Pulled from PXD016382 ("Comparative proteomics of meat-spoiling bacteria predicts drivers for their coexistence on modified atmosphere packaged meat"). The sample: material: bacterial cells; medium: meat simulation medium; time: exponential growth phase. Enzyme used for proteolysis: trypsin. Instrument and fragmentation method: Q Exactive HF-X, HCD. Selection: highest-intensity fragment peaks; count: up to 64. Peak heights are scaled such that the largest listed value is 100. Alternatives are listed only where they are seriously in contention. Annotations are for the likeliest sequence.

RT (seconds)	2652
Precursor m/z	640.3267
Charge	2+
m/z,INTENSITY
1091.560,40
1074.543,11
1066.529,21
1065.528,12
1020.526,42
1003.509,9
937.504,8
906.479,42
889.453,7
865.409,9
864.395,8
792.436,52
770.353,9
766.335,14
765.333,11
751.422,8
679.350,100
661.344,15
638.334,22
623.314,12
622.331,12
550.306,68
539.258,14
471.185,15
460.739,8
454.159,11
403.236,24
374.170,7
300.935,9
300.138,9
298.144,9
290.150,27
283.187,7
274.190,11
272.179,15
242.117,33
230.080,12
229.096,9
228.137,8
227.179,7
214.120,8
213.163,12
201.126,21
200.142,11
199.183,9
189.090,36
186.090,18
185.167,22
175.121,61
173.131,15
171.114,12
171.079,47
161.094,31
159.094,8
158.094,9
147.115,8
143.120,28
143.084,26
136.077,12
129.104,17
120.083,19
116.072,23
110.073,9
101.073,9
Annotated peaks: 175.12: y1 +R, 290.15: y2 +D, 403.24: y3 +I, 550.31: y4 +F, 679.35: y5 +E, 792.44: y6 +L, 906.48: y7 +N, 1020.53: y8 +N, 1091.56: y9 +A, 189.09: b2 +ST, 374.17: b4 +AN, 158.09: y1-17, 661.34: y5-18, 889.45: y7-17, 1074.54: y9-17, 171.08: b2-18, 242.12: b3-18, 471.19: b5-17, 161.09: a2, 186.09: internal AN, 200.14: internal NL-28, 228.14: internal NL, 229.10: internal NN, 120.08: immonium F
Peptide: STANNLEFIDR
How sure: almost certain
Formula: C54H86N16O20
Mass error: +14.4 ppm
Share of listed intensity explained: 59%
Bonds covered: 9 of 10
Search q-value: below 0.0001
Measured neutral mass: 1278.639 Da